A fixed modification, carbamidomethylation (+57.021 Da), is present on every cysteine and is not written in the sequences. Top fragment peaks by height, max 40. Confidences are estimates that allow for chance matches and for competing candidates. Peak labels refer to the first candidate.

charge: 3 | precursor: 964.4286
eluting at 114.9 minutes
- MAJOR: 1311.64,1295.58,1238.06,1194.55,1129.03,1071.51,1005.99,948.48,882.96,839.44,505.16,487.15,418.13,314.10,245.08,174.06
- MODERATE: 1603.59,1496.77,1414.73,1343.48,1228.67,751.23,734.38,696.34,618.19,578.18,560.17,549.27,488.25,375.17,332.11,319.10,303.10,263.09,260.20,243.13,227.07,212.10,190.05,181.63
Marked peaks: {"263.09": "y2", "1343.48": "b12", "1603.59": "b14", "245.08": "y2-18"}
Proposed sequence: GSTEESESYEEDPYLVVNPNYLLED
Chance of being right: 0.60
Measured neutral mass: 2890.264 Da

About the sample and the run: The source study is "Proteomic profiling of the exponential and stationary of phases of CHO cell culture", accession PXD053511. The sample was sourced from Cricetulus griseus. Sample conditions: strain: CHO-K1GS (non-antibody producing); material: cell pellet; medium: CD FortiCHO with 4 mM L-glutamine; treatment: cycloheximide before harvest; dose: 100 µg/ml for 5 min; time: 96 h (exponential phase). The sample was digested using trypsin. Precursors were fragmented using HCD; instrument: Orbitrap Eclipse.